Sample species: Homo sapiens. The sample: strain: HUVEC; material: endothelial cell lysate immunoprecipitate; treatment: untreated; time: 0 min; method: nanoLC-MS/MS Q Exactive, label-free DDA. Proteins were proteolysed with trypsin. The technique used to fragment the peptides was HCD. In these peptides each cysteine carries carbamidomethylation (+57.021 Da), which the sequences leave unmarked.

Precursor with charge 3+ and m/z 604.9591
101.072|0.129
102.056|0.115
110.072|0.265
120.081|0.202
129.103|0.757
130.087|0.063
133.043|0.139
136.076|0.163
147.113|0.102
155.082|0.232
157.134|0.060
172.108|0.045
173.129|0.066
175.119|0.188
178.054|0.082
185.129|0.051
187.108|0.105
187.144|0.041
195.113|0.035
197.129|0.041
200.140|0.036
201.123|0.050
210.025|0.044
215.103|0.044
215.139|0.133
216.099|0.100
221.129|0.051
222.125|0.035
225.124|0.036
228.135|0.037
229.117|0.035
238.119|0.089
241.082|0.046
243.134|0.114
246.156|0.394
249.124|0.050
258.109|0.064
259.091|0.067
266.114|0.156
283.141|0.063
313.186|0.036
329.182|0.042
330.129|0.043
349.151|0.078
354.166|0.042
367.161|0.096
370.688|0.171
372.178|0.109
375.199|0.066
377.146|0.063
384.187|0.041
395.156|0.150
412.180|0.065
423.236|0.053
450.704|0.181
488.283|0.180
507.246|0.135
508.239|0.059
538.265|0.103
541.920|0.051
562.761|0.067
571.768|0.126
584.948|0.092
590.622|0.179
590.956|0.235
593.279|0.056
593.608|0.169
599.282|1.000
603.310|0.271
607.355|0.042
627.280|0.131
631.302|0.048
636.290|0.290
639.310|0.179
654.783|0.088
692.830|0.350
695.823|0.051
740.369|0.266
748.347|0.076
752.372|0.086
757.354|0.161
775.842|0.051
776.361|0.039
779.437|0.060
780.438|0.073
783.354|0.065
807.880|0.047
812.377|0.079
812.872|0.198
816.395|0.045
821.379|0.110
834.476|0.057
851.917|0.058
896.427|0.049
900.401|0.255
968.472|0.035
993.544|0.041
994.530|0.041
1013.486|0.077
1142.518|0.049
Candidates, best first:
  [Carbamyl]-KQELEEICHDLEAR	0.99
PTMs: carbamylation on the N-terminus; Molecular formula: C74H121N23O28S; Error: +4.6 ppm; Intensity explained: 56%
Fragment assignments:
101.072  Q immonium
102.056  E immonium
110.072  H immonium
133.043  C(cam) immonium
172.108  b1+
175.119  y1+
201.123  internal DL-CO
215.139  internal EL-CO
225.124  internal EL-H2O
229.117  internal DL
241.082  internal EE-H2O
243.134  internal EL
246.156  y2+
258.109  internal QE
259.091  internal EE
283.141  b2-NH3+
354.166  internal ELE-H2O
370.688  y6++
372.178  internal ELE
375.199  y3+
412.180  b3-NH3+
450.704  y7++
488.283  y4+
507.246  y8++
562.761  y9-H2O++
571.768  y9++
599.282  precursor-NH3+++
603.310  y5+
627.280  y10-H2O++
636.290  y10++
654.783  b10-NH3++
692.830  y11++
740.369  y6+
748.347  y12-H2O++
757.354  y12++
775.842  b12-NH3++
783.354  b6-NH3+
812.377  y13-H2O++
812.872  y13-NH3++
821.379  y13++
900.401  y7+
1013.486  y8+
1142.518  y9+